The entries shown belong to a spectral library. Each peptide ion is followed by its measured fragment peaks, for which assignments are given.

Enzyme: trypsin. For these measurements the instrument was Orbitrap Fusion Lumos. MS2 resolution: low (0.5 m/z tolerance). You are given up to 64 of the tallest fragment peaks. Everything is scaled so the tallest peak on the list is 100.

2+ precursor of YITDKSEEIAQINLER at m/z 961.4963
mz: 129.1, int: 89
mz: 130.1, int: 11
mz: 136.1, int: 62
mz: 175.2, int: 40 y1
mz: 180.2, int: 6
mz: 199.2, int: 6
mz: 200.2, int: 9
mz: 215.2, int: 9
mz: 217.1, int: 5
mz: 226.1, int: 23
mz: 227.1, int: 6
mz: 244.1, int: 22
mz: 245.1, int: 7
mz: 249.1, int: 100 a2
mz: 250.1, int: 19
mz: 277.2, int: 37 b2
mz: 278.1, int: 11
mz: 304.2, int: 9 y2
mz: 312.1, int: 6
mz: 313.2, int: 10
mz: 327.1, int: 16
mz: 345.1, int: 19
mz: 346.1, int: 18
mz: 360.1, int: 4 b3-H2O
mz: 378.1, int: 10 b3
mz: 414.2, int: 7
mz: 417.2, int: 7 y3
mz: 418.3, int: 4
mz: 432.1, int: 8
mz: 441.2, int: 5
mz: 475.2, int: 4 b4-H2O
mz: 493.2, int: 6 b4
mz: 494.2, int: 4
mz: 514.2, int: 6 y4-NH3
mz: 531.2, int: 27 y4
mz: 532.3, int: 8 y4 13C
mz: 569.1, int: 5
mz: 587.4, int: 4
mz: 621.3, int: 6 b5
mz: 644.3, int: 19 y5
mz: 645.3, int: 10 y5 13C
mz: 690.3, int: 10 b6-H2O
mz: 691.2, int: 5
mz: 706.9, int: 5
mz: 708.3, int: 11 b6
mz: 709.4, int: 8
mz: 715.8, int: 15 y12++
mz: 755.3, int: 9 y6-NH3
mz: 772.4, int: 30 y6
mz: 773.4, int: 31 y13++
mz: 803.4, int: 5
mz: 815.2, int: 12
mz: 823.7, int: 22 y14++
mz: 824.5, int: 4
mz: 843.4, int: 52 y7
mz: 844.5, int: 49
mz: 909.5, int: 4
mz: 952.8, int: 5
mz: 956.5, int: 19 y8
mz: 957.5, int: 15
mz: 1215.6, int: 5
mz: 1302.6, int: 10
mz: 1545.9, int: 6
mz: 1646.9, int: 11
Assignment confidence: confident

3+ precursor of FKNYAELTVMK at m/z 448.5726
mz: 102.1, int: 36
mz: 104.2, int: 9 Imm-M
mz: 110.1, int: 12
mz: 120.1, int: 91 Imm-F
mz: 129.1, int: 60 y1-H2O
mz: 130.1, int: 31
mz: 136.1, int: 75 Imm-Y
mz: 147.1, int: 62 y1
mz: 155.0, int: 21
mz: 173.2, int: 56
mz: 175.2, int: 14
mz: 187.0, int: 14
mz: 191.0, int: 6
mz: 197.1, int: 22
mz: 198.1, int: 8
mz: 201.1, int: 31
mz: 203.1, int: 19
mz: 208.7, int: 5
mz: 215.1, int: 27
mz: 221.2, int: 10
mz: 225.2, int: 17
mz: 231.1, int: 9
mz: 243.4, int: 14
mz: 248.2, int: 6 a2
mz: 260.2, int: 28
mz: 263.1, int: 38
mz: 267.7, int: 27
mz: 276.2, int: 76 b2
mz: 278.3, int: 100 y2
mz: 290.2, int: 27
mz: 296.2, int: 32 y5++
mz: 298.8, int: 65
mz: 326.2, int: 22
mz: 344.1, int: 23
mz: 349.2, int: 17
mz: 377.2, int: 36 y3
mz: 378.1, int: 15
mz: 379.3, int: 25
mz: 389.1, int: 18
mz: 390.2, int: 26 b3
mz: 434.2, int: 16 b7++
mz: 438.2, int: 17
mz: 460.1, int: 10
mz: 472.1, int: 8
mz: 478.2, int: 70 y4
mz: 488.3, int: 10
mz: 493.5, int: 7
mz: 525.3, int: 12
mz: 553.1, int: 18
mz: 582.2, int: 16
mz: 583.3, int: 44
mz: 590.2, int: 10
mz: 591.4, int: 28 y5
mz: 599.1, int: 9 y10++ or b10++
mz: 616.2, int: 9
mz: 624.2, int: 24 b5
mz: 671.3, int: 6
mz: 683.7, int: 18
mz: 695.9, int: 9
mz: 702.3, int: 18
mz: 703.4, int: 9
mz: 708.2, int: 5
mz: 720.4, int: 30 y6
mz: 753.3, int: 12 b6
Assignment confidence: confident

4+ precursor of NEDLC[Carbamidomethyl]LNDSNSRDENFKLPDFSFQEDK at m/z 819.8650
mz: 102.0, int: 16
mz: 120.1, int: 26 Imm-F
mz: 129.2, int: 100 y1-H2O
mz: 130.1, int: 18
mz: 133.1, int: 34
mz: 147.0, int: 11 y1
mz: 157.0, int: 11
mz: 171.1, int: 11
mz: 181.0, int: 13
mz: 185.1, int: 14
mz: 199.2, int: 25
mz: 201.1, int: 20
mz: 213.1, int: 18
mz: 216.2, int: 52 a2
mz: 217.2, int: 10
mz: 226.1, int: 34 b2-H2O
mz: 227.1, int: 23
mz: 229.1, int: 11
mz: 244.1, int: 75 b2
mz: 245.0, int: 23
mz: 246.1, int: 40
mz: 247.1, int: 9
mz: 262.1, int: 21 y2
mz: 274.2, int: 18
mz: 276.1, int: 22
mz: 318.2, int: 12
mz: 325.0, int: 10
mz: 342.2, int: 21
mz: 359.1, int: 53 b3
mz: 360.1, int: 22
mz: 373.2, int: 18 y3-H2O or b6++
mz: 389.1, int: 18
mz: 391.1, int: 13 y3
mz: 404.2, int: 14
mz: 429.2, int: 13
mz: 437.2, int: 9
mz: 447.1, int: 9
mz: 472.1, int: 9 b4
mz: 502.2, int: 14 y4-NH3
mz: 503.2, int: 17
mz: 519.2, int: 17 y4
mz: 556.8, int: 27 y9++
mz: 596.3, int: 12
mz: 666.3, int: 16 y5
mz: 667.3, int: 9 y5 13C
mz: 702.6, int: 11
mz: 710.6, int: 10
mz: 711.4, int: 13
mz: 722.3, int: 12
mz: 753.3, int: 23 y6
mz: 754.2, int: 14 y6 13C
mz: 758.6, int: 11
mz: 767.5, int: 15 b13++
mz: 768.5, int: 10
mz: 788.4, int: 15
mz: 838.4, int: 15
mz: 839.4, int: 10
mz: 844.9, int: 9
mz: 848.0, int: 27
mz: 882.9, int: 13
mz: 900.3, int: 29 y7
mz: 901.3, int: 19 y7 13C
mz: 902.4, int: 9
mz: 1113.4, int: 9
Assignment confidence: confident

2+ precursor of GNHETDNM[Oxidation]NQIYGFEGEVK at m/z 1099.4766
mz: 110.1, int: 66 Imm-H
mz: 111.0, int: 15
mz: 120.0, int: 47 Imm-F
mz: 129.1, int: 45 y1-H2O
mz: 130.1, int: 34
mz: 147.1, int: 68 y1
mz: 177.1, int: 33
mz: 205.1, int: 15
mz: 246.2, int: 90 y2
mz: 249.0, int: 20
mz: 250.2, int: 25
mz: 267.2, int: 49
mz: 287.8, int: 23
mz: 291.1, int: 91 b3-H2O
mz: 292.1, int: 63
mz: 309.1, int: 100 b3
mz: 316.2, int: 24
mz: 357.2, int: 28
mz: 368.1, int: 22
mz: 410.2, int: 33
mz: 429.2, int: 16
mz: 432.2, int: 90 y4
mz: 433.2, int: 18 y4 13C
mz: 438.1, int: 87 b4
mz: 439.3, int: 31
mz: 458.3, int: 20
mz: 464.0, int: 18
mz: 483.0, int: 22
mz: 507.0, int: 20
mz: 515.4, int: 34
mz: 521.4, int: 38 y9++
mz: 539.3, int: 39 b5
mz: 542.1, int: 22
mz: 543.2, int: 33
mz: 561.0, int: 25 y5
mz: 562.2, int: 38
mz: 580.1, int: 32
mz: 597.3, int: 31
mz: 611.6, int: 24
mz: 619.3, int: 28
mz: 620.1, int: 20
mz: 637.2, int: 31 b6-NH3
mz: 654.2, int: 36 b6
mz: 666.7, int: 18
mz: 676.9, int: 18
mz: 683.5, int: 33
mz: 708.2, int: 33 y6
mz: 716.1, int: 17
mz: 733.5, int: 31
mz: 750.2, int: 18 b7-H2O
mz: 765.4, int: 98 y7
mz: 766.3, int: 71
mz: 768.1, int: 36 b7
mz: 783.2, int: 21
mz: 802.2, int: 14
mz: 830.2, int: 21
mz: 897.5, int: 15
mz: 898.7, int: 15
mz: 910.4, int: 15 y8-H2O
mz: 923.3, int: 16
mz: 928.4, int: 42 y8
mz: 929.4, int: 46
mz: 965.3, int: 14
mz: 995.3, int: 13
Assignment confidence: confident